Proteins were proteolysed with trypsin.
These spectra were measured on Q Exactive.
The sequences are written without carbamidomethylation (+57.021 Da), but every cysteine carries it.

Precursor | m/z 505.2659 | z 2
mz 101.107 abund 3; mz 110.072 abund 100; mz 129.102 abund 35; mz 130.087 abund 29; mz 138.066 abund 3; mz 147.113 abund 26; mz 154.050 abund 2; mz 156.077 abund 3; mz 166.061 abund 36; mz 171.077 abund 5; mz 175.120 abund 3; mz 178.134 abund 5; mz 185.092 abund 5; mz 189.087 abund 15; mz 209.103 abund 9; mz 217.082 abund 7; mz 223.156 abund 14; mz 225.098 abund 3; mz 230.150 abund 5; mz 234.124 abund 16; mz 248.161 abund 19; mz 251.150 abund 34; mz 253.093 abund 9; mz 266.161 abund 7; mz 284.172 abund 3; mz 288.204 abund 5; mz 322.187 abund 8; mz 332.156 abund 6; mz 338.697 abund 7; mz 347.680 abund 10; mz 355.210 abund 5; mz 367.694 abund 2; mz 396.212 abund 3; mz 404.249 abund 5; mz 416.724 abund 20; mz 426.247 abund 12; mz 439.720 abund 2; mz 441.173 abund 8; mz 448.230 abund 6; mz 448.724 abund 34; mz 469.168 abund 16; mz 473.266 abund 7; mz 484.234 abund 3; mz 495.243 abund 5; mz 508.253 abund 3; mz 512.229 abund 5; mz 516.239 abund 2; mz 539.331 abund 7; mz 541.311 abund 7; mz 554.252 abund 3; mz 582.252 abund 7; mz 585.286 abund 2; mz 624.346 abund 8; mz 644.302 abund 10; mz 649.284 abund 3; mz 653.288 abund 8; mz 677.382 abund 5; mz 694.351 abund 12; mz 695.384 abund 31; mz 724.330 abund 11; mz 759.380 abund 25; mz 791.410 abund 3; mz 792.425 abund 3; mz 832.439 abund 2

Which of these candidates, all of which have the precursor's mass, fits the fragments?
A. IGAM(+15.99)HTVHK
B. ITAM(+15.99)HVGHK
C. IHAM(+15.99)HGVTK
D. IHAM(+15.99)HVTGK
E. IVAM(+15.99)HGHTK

C.

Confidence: 0.99
Identified fragments:
101.107 imm K
110.072 imm H
129.102 y(1)-H2O
130.087 y(1)-NH3
147.113 y(1)
209.103 HA internal
223.156 a(2)
230.150 y(2)-H2O
248.161 y(2)
251.150 b(2)
322.187 b(3)
332.156 b(6)++
404.249 y(4)
416.724 y(8)-CH4SO++
439.720 y(8)-H2O++
448.724 y(8)++
473.266 precursor-CH4SO++
541.311 y(5)
624.346 y(6)-CH4SO
695.384 y(7)-CH4SO
759.380 y(7)
832.439 y(8)-CH4SO